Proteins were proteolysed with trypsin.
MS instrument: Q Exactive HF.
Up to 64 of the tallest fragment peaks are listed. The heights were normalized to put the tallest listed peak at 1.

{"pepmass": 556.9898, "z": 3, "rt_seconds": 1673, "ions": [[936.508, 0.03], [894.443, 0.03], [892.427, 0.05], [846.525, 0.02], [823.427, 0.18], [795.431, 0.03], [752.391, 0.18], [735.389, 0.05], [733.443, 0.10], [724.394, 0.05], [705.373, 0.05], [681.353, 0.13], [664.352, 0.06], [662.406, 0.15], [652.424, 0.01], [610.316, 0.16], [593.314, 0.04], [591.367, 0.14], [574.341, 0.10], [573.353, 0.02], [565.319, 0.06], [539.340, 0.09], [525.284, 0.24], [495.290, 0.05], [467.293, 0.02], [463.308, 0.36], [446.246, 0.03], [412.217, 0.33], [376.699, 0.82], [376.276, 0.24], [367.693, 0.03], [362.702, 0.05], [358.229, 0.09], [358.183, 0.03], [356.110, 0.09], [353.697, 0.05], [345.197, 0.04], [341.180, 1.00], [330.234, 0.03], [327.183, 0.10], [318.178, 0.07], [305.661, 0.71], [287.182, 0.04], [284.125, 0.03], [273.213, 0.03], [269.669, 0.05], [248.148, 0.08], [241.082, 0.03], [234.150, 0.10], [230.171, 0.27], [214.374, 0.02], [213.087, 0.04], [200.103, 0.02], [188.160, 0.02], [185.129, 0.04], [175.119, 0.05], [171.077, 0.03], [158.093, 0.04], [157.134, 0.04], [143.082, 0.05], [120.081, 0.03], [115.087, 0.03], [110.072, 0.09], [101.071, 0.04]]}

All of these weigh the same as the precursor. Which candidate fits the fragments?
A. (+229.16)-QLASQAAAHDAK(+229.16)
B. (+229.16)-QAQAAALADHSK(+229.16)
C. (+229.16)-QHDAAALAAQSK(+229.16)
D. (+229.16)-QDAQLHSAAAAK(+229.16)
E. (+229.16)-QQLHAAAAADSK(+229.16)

Answer: C

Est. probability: 0.99
Peaks accounted for: 341.180 = b4++, 376.699 = b5++, 305.661 = b3++, 463.308 = y2+, 412.217 = b6++, 230.171 = tag ion, 376.276 = y1+, 823.427 = b6+, 752.391 = b5+, 610.316 = b3+, 662.406 = y4+, 591.367 = y3+, 681.353 = b4+, 733.443 = y5+, 574.341 = y3-NH3+, 358.229 = b1+, 110.072 = imm(H), 248.148 = b2++, 495.290 = b2+, 724.394 = a5+, 143.082 = AA internal, 185.129 = AL internal, 101.071 = imm(Q), 287.182 = y3-H2O++, 157.134 = AL-CO internal, 115.087 = AA-CO internal, 795.431 = a6+, 936.508 = b7+, 330.234 = a1+, 367.693 = b5-H2O++, 573.353 = y3-H2O+, 846.525 = y6+, 200.103 = AQ internal, 467.293 = a2+